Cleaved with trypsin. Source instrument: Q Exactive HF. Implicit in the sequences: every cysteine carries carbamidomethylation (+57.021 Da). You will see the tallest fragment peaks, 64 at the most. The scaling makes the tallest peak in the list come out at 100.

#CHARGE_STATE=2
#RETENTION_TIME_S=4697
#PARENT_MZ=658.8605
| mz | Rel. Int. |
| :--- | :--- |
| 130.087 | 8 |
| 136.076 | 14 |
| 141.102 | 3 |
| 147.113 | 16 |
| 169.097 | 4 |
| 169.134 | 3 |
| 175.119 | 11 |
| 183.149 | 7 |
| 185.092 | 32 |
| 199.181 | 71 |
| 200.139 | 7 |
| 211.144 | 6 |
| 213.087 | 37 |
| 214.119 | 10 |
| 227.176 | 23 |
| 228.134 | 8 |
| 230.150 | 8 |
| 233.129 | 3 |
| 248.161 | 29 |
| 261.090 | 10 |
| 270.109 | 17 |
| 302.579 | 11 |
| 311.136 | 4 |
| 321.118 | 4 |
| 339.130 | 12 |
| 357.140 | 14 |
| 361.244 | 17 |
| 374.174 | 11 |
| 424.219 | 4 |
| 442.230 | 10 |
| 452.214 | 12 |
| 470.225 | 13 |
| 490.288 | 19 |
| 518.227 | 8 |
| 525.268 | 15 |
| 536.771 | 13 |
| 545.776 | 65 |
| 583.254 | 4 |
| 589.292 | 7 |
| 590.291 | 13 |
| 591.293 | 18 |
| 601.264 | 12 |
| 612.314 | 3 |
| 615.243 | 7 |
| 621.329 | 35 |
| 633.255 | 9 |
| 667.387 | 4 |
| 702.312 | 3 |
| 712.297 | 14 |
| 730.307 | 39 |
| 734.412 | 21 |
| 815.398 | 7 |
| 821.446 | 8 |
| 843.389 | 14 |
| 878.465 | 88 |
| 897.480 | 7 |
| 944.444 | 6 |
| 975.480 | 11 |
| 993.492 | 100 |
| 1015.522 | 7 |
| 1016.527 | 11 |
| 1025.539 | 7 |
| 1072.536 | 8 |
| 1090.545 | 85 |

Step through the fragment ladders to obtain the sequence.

The precursor ion at m/z 658.8605 carries charge 2+, so its neutral mass is 1315.706 Da.

Reading the y ions from the C-terminus, with water plus a proton (19.018) as the start:
y1 147.113: +128.095 = K
y2 248.161: +101.048 = T
y3 361.244: +113.083 = L/I
y4 490.288: +129.044 = E
y5 621.329: +131.041 = M
y6 734.412: +113.083 = L/I
y7 821.446: +87.034 = S
y8 878.465: +57.019 = G
y9 993.492: +115.027 = D
y10 1090.545: +97.053 = P
Delta mass, final y ion to intact peptide (MH+): 226.17 = a mass that would fit L/I + L/I

These steps get as far as (226.17 Da)PDGSLMELTK, leaving the gaps open. L is written for L/I.

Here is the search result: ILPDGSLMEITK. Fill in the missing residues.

Gap 226.17 -> IL (226.168)
Calculated mass 1315.706 Da; observed 1315.706 Da.

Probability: 0.99
Identified fragments: 130.087 = y1-NH3, 147.113 = y1, 183.149 = internal LP-CO, 185.092 = internal PD-CO, 199.181 = a2, 211.144 = internal LP, 213.087 = internal PD, 227.176 = b2, 230.150 = y2-H2O, 248.161 = y2, 261.090 = internal ME, 270.109 = internal PDG, 357.140 = internal PDGS, 361.244 = y3, 374.174 = internal LME, 470.225 = internal PDGSL, 490.288 = y4, 536.771 = y10-H2O²⁺, 545.776 = y10²⁺, 601.264 = internal PDGSLM, 621.329 = y5, 734.412 = y6, 821.446 = y7, 878.465 = y8, 975.480 = y9-H2O, 993.492 = y9, 1072.536 = y10-H2O, 1090.545 = y10